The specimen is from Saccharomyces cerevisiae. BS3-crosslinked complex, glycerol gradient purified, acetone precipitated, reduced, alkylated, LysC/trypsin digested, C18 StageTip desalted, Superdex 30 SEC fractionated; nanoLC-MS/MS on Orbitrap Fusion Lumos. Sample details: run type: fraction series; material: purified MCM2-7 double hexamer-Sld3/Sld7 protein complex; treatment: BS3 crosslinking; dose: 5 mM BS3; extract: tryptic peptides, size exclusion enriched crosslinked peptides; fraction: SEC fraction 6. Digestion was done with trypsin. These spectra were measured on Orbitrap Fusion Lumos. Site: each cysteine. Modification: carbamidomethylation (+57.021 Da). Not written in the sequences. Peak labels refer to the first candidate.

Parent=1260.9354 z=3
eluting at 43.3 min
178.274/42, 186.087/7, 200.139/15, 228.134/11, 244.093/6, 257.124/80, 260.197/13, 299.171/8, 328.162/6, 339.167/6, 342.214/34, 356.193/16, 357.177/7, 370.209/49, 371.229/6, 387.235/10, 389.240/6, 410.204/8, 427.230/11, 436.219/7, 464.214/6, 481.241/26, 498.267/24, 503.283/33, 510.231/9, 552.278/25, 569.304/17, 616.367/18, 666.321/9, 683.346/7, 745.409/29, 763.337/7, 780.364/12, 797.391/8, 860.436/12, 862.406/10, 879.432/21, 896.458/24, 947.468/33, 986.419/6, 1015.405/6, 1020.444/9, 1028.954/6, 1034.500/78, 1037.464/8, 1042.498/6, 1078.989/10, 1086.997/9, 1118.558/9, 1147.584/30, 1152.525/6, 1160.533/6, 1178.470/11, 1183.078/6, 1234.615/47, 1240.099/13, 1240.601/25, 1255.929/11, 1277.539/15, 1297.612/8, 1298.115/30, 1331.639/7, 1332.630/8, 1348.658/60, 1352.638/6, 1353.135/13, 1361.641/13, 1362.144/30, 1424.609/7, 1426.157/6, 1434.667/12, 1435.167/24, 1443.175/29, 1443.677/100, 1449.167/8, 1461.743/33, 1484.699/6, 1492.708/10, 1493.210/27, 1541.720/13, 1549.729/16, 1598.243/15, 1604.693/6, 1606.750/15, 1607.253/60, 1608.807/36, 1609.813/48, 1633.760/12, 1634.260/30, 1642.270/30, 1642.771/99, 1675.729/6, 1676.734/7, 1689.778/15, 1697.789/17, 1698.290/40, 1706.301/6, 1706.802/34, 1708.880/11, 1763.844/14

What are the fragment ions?
260.197 y2, 389.240 y3, 503.283 y4, 616.367 y5, 745.409 y6, 860.436 y7, 947.468 y8, 1034.500 y9, 1147.584 y10, 1234.615 y11, 1348.658 y12, 1461.743 y13, 1608.807 y14, 1118.558 y19(2+), 1183.078 y20(2+), 1240.099 y21(2+), 1297.612 y22(2+), 1361.641 y23(2+), 1443.175 y24(2+), 1492.708 y25(2+), 1549.729 y26(2+), 1606.750 y27(2+), 1642.270 y28(2+), 1706.301 y29(2+), 257.124 b3, 370.209 b4, 498.267 b5, 569.304 b6, 683.346 b7, 797.391 b8, 896.458 b9, 1037.464 b18(2+), 1086.997 b19(2+), 1160.533 b20(2+), 371.229 y3-H2O, 1331.639 y12-NH3, 1352.638 y23-H2O(2+), 1353.135 y23-NH3(2+), 1434.667 y24-NH3(2+), 1598.243 y27-NH3(2+), 1633.760 y28-NH3(2+), 1697.789 y29-NH3(2+), 481.241 b5-NH3, 552.278 b6-NH3, 666.321 b7-NH3, 780.364 b8-NH3, 879.432 b9-NH3, 1042.498 b10-NH3, 1028.954 b18-NH3(2+), 342.214 a4, 186.087 int(AN), 200.139 int(NL-CO), 228.134 int(NL), 244.093 int(QD), 299.171 int(ANL), 328.162 int(NNV), 339.167 int(QEV-H2O), 356.193 int(NLQ), 357.177 int(QEV), 427.230 int(ANLQ), 1240.601 y21(2+) isotope, 1362.144 y23(2+) isotope, 1435.167 y24-NH3(2+) isotope, 1493.210 y25(2+) isotope, 1609.813 y14 isotope, 1634.260 y28-NH3(2+) isotope, 1642.771 y28(2+) isotope, 1698.290 y29-NH3(2+) isotope

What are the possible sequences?
AANLQANNVYQDNERDQEVFLNSLSSDEINELK
Reliability: 0.99

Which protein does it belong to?
DNA replication licensing factor MCM6 (MCM6, P53091), residues 485 to 517.